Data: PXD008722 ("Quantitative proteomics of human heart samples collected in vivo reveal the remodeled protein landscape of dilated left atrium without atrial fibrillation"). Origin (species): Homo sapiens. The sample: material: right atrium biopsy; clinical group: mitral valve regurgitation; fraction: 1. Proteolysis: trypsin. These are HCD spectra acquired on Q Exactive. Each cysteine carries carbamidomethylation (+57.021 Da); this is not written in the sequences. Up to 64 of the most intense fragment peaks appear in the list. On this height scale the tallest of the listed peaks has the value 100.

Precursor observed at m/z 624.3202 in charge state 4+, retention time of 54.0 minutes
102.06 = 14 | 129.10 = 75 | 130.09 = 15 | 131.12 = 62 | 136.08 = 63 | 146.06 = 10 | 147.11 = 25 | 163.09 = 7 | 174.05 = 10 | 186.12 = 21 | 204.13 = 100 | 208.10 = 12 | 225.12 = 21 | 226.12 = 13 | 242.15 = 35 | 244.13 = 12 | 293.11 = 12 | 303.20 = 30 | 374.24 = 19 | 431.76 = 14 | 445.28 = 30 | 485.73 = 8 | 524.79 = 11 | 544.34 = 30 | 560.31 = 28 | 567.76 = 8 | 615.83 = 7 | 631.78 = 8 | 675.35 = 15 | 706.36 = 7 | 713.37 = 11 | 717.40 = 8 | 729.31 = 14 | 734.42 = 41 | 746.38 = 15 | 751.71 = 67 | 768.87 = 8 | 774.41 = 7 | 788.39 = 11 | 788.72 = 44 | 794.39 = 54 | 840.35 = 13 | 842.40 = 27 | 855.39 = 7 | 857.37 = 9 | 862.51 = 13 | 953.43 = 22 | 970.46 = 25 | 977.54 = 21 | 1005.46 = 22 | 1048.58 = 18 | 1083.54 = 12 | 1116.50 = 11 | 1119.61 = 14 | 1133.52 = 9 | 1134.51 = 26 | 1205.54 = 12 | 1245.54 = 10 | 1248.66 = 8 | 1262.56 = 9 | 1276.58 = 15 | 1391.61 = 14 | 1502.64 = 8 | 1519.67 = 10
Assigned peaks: 147.11 -> y1, 204.13 -> y2, 303.20 -> y3, 374.24 -> y4, 445.28 -> y5, 544.34 -> y6, 734.42 -> y7, 862.51 -> y8, 431.76 -> y8(2+), 977.54 -> y9, 1048.58 -> y10, 524.79 -> y10(2+), 1119.61 -> y11, 560.31 -> y11(2+), 1248.66 -> y12, 706.36 -> y13(2+), 675.35 -> y18(3+), 713.37 -> y19(3+), 751.71 -> y20(3+), 794.39 -> y21(3+), 242.15 -> b2, 970.46 -> b8, 485.73 -> b8(2+), 1083.54 -> b9, 129.10 -> y1-H2O, 130.09 -> y1-NH3, 186.12 -> y2-H2O, 717.40 -> y7-NH3, 615.83 -> y12-H2O(2+), 225.12 -> b2-NH3, 953.43 -> b8-NH3, 244.13 -> DK internal, 293.11 -> YE internal, 102.06 -> imm E, 136.08 -> imm Y
First choice: LQDNVREDLYEAADKW(kyn)VAAVGK (confidence 90%)
Modified residues: oxidation to kynurenine on W16 | Error: +0.7 ppm | Bond coverage: 18 of 21 | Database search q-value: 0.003 | Protein: Prostaglandin E synthase 2 (PTGES2, Q9H7Z7) | Organism: Homo sapiens | Stretches of unproven order: V5-D8